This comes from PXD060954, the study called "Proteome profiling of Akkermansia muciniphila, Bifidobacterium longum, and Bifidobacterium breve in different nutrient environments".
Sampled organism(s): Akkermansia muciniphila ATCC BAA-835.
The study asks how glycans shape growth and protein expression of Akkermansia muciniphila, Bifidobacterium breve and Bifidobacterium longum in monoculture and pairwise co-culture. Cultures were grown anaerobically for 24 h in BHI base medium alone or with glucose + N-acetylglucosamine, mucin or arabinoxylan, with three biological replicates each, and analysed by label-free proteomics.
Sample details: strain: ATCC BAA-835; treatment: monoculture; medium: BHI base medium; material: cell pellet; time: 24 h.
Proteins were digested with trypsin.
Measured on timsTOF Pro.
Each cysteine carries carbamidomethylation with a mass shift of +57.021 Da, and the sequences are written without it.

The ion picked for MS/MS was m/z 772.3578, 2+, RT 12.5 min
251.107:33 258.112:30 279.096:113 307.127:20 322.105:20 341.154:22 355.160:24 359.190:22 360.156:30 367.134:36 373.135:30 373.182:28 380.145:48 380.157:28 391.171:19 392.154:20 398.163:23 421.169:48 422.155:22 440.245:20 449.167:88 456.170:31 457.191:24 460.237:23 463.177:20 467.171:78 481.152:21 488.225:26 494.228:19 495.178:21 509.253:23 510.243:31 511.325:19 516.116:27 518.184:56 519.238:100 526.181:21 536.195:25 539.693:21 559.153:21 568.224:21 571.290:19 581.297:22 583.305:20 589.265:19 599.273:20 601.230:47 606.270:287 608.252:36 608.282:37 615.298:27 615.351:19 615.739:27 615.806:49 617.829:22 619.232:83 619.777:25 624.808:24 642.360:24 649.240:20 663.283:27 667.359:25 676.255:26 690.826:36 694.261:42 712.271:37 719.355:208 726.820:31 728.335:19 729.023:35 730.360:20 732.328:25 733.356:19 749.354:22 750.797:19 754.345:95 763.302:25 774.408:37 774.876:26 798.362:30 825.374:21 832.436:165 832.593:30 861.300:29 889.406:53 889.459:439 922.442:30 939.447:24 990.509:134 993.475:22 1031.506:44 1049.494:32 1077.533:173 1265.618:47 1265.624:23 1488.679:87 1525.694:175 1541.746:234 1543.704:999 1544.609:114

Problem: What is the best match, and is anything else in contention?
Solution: YDSTSTGILSEQDK (very high)

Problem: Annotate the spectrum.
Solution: y4+ = 519.238, y5+ = 606.270, y6+ = 719.355, y7+ = 832.436, y8+ = 889.459, y9+ = 990.509, y10+ = 1077.533, y12+ = 1265.624, y13++ = 690.826, b2+ = 279.096, b4+ = 467.171, b7+ = 712.271, y12-NH3++ = 624.808, b4-H2O+ = 449.167, b5-H2O+ = 536.195, b7-H2O+ = 694.261, p+ = 1543.704, STGI internal = 359.190, EQD internal = 373.135

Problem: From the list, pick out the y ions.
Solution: y4, y5, y6, y7, y8, y9, y10, y12 and y13.

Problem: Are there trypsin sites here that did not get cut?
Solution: Count: 0.